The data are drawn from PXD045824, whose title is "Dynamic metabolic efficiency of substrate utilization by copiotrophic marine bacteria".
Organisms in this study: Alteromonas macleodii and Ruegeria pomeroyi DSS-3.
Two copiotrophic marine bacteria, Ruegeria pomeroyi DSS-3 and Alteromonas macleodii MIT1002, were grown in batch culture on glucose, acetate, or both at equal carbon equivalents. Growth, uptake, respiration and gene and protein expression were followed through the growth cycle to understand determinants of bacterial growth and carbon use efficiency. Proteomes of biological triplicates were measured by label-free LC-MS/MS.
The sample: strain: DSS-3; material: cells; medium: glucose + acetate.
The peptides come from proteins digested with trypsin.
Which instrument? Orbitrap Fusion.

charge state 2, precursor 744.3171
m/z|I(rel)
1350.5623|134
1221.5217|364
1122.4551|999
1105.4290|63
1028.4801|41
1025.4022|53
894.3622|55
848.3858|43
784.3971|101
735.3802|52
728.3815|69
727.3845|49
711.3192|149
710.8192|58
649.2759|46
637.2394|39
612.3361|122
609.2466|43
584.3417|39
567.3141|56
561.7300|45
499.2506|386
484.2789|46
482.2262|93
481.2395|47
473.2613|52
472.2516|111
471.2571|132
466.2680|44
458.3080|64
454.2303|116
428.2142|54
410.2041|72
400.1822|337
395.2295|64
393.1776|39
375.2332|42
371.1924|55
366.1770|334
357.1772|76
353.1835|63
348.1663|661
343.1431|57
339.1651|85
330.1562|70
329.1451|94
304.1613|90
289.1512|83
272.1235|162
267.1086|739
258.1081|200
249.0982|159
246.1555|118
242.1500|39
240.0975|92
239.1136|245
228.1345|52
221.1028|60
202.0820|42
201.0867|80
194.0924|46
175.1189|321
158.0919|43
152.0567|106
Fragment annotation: y1 +R (175.12), y2 +E (304.16), y5 +SEE (649.28), y7 +NM (894.36), y8 +M (1025.40), y9 +P (1122.46), y9++ (561.73), y10 +V (1221.52), y11 +E (1350.56), b2 +HE (267.11), b3 +V (366.18), y1-NH3 (158.09), y9-NH3 (1105.43), b2-H2O (249.10), b3-H2O (348.17), a2 (239.11), PMN internal (343.14)
ID: HEVPMNMSEEER - high
Mods: none
Molecular formula: C59H94N18O23S2
Theoretical neutral mass: 1486.6181 Da
Precursor mass error: +1.1 ppm
Explained intensity: 52%
From protein: Fe2OG dioxygenase domain-containing protein (SPO0491, Q5LW52)
Protein's organism: Ruegeria pomeroyi
Observed mass: 1486.620 Da
Stretches of unproven order: N6-M7, S8-E10